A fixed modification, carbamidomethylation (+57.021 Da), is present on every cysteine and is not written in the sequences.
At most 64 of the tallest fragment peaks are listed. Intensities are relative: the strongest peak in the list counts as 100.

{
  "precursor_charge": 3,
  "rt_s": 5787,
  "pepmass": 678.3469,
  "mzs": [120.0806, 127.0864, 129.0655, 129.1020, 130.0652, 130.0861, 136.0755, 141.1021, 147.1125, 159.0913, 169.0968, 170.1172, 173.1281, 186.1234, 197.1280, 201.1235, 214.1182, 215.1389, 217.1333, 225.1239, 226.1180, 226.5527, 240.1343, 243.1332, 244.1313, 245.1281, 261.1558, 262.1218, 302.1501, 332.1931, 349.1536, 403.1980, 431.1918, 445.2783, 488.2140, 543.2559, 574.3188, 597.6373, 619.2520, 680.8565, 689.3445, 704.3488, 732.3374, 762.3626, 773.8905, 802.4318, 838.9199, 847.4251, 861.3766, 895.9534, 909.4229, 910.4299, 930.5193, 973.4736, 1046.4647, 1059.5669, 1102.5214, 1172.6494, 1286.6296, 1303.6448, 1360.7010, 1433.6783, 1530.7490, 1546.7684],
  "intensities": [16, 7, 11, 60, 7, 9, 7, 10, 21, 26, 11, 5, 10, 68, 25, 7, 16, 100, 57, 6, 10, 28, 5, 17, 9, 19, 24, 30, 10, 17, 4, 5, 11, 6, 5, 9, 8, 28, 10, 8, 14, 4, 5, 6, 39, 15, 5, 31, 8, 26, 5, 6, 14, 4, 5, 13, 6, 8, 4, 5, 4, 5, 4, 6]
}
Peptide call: EIPFGEGMLEKLDEIANK (99%)
Elemental formula: C90H145N21O30S; Monoisotopic mass: 2032.0187 Da; Bonds covered: 14 of 17; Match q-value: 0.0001; Source protein: Beta-glucosidase/6-phospho-beta-glucosidase/beta-galactosidase (Ferpe_1843, H9UEF1); Location: 95-112; Order not fixed by the main ion series: E1-I2, G5-E6, G7-M8
Annotated peaks: F immonium 120.0806; y1-H2O 129.1020; y1-NH3 130.0861; y1 147.1125; a2 215.1389; int. PF-CO 217.1333; b2-H2O 225.1239; b2 243.1332; y2-NH3 244.1313; int. PF 245.1281; y2 261.1558; int. PFG 302.1501; y3 332.1931; int. PFGE 431.1918; y4 445.2783; int. PFGEG 488.2140; y5 574.3188; y16³⁺ 597.6373; int. PFGEGM 619.2520; y12²⁺ 680.8565; y6 689.3445; y14²⁺ 773.8905; y7 802.4318; y15-NH3²⁺ 838.9199; y15²⁺ 847.4251; b8 861.3766; y16²⁺ 895.9534; y8 930.5193; y9 1059.5669; y10 1172.6494; y12 1360.7010; y14 1546.7684

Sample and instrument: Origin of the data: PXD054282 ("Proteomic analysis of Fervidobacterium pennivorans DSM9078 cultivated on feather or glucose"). Taxon: Fervidobacterium pennivorans DSM 9078. Sample details: strain: DSM 9078; genome: CP003260. The protease used was trypsin. The instrument was Orbitrap Exploris 480.